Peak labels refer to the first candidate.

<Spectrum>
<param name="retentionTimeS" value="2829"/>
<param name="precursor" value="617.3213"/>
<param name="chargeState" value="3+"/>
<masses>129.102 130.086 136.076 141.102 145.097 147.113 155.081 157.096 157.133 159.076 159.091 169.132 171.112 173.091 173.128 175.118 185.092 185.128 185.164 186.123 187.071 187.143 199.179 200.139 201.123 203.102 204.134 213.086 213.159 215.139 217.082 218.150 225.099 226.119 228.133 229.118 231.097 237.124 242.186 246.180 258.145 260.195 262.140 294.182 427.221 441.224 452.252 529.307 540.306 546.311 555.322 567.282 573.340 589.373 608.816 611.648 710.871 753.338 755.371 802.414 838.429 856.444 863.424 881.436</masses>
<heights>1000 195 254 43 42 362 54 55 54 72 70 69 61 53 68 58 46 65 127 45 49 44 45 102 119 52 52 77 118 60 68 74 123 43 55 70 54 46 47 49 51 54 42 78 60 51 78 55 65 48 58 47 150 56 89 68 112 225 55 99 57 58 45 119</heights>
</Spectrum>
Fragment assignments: y1-H2O+ = 129.10, y1-NH3+ = 130.09, y1+ = 147.11, a2+ = 203.10, b2-H2O+ = 213.09, b2+ = 231.10, y2+ = 294.18, int. PTVE = 427.22, y8++ = 441.22, y4+ = 452.25, b10-H2O++ = 540.31, y5+ = 567.28, p-NH3+++ = 611.65, y13++ = 710.87, y7+ = 753.34, b8-H2O+ = 838.43, b8+ = 856.44, y8-H2O+ = 863.42, y8+ = 881.44
Peptide: ETAKPTVEIKGEN[Deamidated]GTFK [almost certain]
Intensity explained: 47%
Cleavages seen: 9 of 16
Observed mass: 1848.942 Da

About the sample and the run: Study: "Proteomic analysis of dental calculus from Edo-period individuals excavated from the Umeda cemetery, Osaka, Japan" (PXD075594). Palaeoproteomic analysis of dental calculus from premodern commoners buried in an urban cemetery, used to identify dietary proteins and assess the accessibility of food items. Calculus from each individual was extracted separately, and EDTA and pellet fractions were analysed by LC-MS/MS alongside bone collagen stable isotope analysis. Experimental condition: organism: Homo sapiens; material: dental calculus (archaeological). The protein sample was treated with trypsin for digestion. Fragmentation was carried out by HCD, with Q Exactive Plus as the instrument.